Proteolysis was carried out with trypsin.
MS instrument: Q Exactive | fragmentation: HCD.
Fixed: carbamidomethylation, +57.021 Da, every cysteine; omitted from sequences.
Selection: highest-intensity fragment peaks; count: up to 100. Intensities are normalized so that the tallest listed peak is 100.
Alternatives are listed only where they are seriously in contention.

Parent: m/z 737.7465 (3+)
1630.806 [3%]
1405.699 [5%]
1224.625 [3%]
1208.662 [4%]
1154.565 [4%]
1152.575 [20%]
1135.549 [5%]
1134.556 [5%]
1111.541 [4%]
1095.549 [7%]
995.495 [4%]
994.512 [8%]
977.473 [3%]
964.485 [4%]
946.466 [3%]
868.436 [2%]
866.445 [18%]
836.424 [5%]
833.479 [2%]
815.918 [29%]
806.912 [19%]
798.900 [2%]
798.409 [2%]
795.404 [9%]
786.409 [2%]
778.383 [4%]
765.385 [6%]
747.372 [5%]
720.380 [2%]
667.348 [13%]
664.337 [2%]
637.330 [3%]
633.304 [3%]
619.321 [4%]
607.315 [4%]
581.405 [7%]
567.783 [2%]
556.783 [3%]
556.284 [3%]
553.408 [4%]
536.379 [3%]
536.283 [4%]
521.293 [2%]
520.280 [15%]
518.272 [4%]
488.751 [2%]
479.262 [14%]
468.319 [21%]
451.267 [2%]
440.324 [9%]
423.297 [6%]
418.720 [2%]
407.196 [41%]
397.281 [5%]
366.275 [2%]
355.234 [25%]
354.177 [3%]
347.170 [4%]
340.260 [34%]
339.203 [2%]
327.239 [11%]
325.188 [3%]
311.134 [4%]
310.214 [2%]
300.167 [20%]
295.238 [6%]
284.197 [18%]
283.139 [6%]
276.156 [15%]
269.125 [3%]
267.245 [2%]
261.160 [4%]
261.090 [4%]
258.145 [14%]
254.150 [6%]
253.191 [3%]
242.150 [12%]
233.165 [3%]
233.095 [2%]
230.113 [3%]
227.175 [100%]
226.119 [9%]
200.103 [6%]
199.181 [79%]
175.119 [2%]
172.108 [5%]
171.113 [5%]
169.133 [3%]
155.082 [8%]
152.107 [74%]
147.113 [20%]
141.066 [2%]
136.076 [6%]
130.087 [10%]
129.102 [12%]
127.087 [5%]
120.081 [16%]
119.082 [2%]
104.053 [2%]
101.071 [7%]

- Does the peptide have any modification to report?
  Affirmative: crotonylation on K11.

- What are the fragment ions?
  y1 147.113; y2 276.156; y3 407.196; y4 520.280; y5 667.348; y6 795.404; y7 866.445; y8 994.512; y9 1095.549; y10 1152.575; y15++ 815.918; b2 227.175; b3 340.260; b6 581.405; y1-H2O 129.102; y1-NH3 130.087; y2-H2O 258.145; y6-NH3 778.383; y8-NH3 977.473; y8-H2O++ 488.751; y10-H2O 1134.556; y10-NH3 1135.549; y10-H2O++ 567.783; y15-H2O++ 806.912; a2 199.181; a6 553.408; internal PG-CO 127.087; internal PG 155.082; internal LG 171.113; internal QA-CO 172.108; internal QA 200.103; internal GAP 226.119; internal TQ 230.113; internal ME-CO 233.095; internal FI-CO 233.165; internal LGA 242.150; internal GK(cr) 254.150; internal ME 261.090; internal FI 261.160; internal GAPG 283.139; internal LLG 284.197; internal AGK(cr) 325.188; internal LGAP 339.203; internal AQF 347.170; internal LLGA 355.234; internal ILLG 397.281; internal PGAGK(cr) 479.262; internal PGAGK(cr)G 536.283; Q immonium 101.071; M immonium 104.053; F immonium 120.081

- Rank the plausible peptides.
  {"IILLGAPGAGK(cr)GTQAQFIMEK": "99%"}

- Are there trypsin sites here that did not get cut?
  There are none.